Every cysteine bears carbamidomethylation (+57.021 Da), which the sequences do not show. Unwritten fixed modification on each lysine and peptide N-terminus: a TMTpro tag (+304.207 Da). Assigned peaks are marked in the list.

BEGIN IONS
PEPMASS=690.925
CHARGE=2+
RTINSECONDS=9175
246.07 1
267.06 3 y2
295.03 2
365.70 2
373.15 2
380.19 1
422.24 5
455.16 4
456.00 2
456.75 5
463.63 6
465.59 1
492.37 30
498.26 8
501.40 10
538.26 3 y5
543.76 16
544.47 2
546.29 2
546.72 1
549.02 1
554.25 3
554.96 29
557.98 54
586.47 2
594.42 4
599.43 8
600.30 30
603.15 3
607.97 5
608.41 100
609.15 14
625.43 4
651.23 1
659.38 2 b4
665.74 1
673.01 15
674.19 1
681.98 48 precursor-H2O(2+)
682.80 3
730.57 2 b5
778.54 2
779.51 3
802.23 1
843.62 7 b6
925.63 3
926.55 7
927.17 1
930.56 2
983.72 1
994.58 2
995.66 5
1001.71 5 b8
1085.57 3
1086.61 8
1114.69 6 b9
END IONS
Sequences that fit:
1. AGLLALSALTF	90%
Formula: C59[13C]7H110N12[15N]2O17; Calculated monoisotopic mass: 1379.8349 Da; Bonds covered: 5 of 10; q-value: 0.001; Protein match: Succinate dehydrogenase [ubiquinone] cytochrome b small subunit, mitochondrial (Sdhd, Q9CXV1); Measured neutral mass: 1379.835 Da

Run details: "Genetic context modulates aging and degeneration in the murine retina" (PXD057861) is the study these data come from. Origin (species): Mus musculus. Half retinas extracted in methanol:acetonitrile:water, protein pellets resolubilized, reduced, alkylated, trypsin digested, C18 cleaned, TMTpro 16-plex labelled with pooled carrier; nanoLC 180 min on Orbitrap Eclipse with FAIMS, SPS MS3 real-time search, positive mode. Conditions of this sample: material: retina; mixed conditions: nine mouse strains at 4, 12 and 18 months, both sexes, plus pooled carrier channel. Proteolytic enzyme: trypsin. The measurements used Orbitrap Eclipse as the mass spectrometer and CID for fragmentation. Fragment masses are of low resolution, good to about 0.5 m/z.